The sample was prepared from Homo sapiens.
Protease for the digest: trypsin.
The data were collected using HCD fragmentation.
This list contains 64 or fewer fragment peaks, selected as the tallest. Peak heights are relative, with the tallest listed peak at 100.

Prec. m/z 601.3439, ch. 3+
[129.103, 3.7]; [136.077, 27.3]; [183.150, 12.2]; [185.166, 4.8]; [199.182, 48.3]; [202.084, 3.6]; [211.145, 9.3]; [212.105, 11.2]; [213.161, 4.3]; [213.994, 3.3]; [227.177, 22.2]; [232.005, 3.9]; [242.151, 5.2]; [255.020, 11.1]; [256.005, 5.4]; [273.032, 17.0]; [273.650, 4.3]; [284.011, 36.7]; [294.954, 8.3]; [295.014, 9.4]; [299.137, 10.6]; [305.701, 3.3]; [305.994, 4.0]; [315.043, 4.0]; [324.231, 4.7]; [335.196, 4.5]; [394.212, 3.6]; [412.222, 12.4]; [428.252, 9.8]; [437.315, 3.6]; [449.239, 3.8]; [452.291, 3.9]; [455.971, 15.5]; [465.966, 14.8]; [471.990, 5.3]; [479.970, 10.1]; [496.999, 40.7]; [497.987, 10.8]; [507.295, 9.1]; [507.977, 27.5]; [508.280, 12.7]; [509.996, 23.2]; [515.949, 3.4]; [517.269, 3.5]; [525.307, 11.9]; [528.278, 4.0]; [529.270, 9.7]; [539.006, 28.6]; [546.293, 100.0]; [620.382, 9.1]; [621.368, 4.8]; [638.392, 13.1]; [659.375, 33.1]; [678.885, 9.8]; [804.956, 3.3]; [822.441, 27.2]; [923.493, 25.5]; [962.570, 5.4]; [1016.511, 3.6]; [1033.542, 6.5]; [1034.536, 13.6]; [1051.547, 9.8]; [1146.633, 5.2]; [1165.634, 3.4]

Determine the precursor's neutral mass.
1801.010 Da, i.e. (m/z − 1.00728) × 3.

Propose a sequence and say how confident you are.
LLSNPLLQTYLPNSTK (confidence 99%)

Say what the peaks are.
129.103 is y1-H2O; 136.077 is imm(Y); 183.150 is internal PL-CO; 199.182 is a2; 202.084 is internal SN; 211.145 is internal PL; 212.105 is internal NP; 227.177 is b2; 242.151 is internal LQ; 273.650 is y5++; 299.137 is internal SNP; 324.231 is internal PLL; 335.196 is y3; 412.222 is internal LSNP; 428.252 is b4; 449.239 is y4; 452.291 is internal PLLQ; 507.295 is b5-H2O; 508.280 is b5-NH3; 517.269 is y9-H2O++; 525.307 is b5; 528.278 is y5-H2O; 529.270 is y5-NH3; 546.293 is y5; 620.382 is b6-H2O; 621.368 is b6-NH3; 638.392 is b6; 659.375 is y6; 678.885 is y12-H2O++; 822.441 is y7; 923.493 is y8; 962.570 is b9-H2O; 1033.542 is y9-H2O; 1051.547 is y9; 1146.633 is y10-H2O

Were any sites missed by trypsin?
No, none.

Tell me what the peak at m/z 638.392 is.
It is b6 at m/z 638.392: the first 6 residues (LLSNPL), charge 1+.

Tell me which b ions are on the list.
b2, b4, b5 and b6.

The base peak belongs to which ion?
The signal at m/z 546.293 corresponds to y5, namely the last 5 residues (PNSTK), charge 1+.